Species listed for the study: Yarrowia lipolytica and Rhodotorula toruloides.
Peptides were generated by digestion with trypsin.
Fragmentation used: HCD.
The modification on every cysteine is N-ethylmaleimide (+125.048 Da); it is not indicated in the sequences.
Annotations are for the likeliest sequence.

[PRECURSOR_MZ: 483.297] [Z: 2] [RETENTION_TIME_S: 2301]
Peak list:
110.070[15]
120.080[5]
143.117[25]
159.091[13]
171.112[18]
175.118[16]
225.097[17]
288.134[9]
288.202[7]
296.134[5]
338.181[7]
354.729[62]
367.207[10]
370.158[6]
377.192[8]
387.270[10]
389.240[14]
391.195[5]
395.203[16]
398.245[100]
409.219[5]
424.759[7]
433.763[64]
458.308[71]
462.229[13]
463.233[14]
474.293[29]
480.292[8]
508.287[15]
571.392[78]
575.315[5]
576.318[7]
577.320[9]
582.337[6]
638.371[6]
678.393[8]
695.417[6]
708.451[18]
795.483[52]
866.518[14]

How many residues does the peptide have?
Number of residues: 9.

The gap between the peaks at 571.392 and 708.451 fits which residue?
With a residue mass of 137.059, histidine (H) matches the gap of 137.059.

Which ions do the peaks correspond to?
imm(H) 110.070
a2 143.117
b2 171.112
y1 175.118
int. SH 225.097
y2 288.202
int. ASH 296.134
int. SHI 338.181
y6^2 354.729
a4 367.207
b4-H2O 377.192
y3 387.270
y7-H2O^2 389.240
b4 395.203
y7^2 398.245
int. ASHI 409.219
y8-H2O^2 424.759
y8^2 433.763
y4 458.308
precursor-H2O^2 474.293
a5 480.292
b5 508.287
y5 571.392
b7 678.393
y6 708.451
y7 795.483
y8 866.518

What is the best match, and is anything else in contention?
VASHIAVLR
Confidence: confident, 99%
Could also be: none

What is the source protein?
Citrate synthase (FGENESH: predicted gene_15.240, A0A0K3CQ20, Rhodotorula toruloides), residues 1276 to 1284; number of other genes with the same peptide: 3.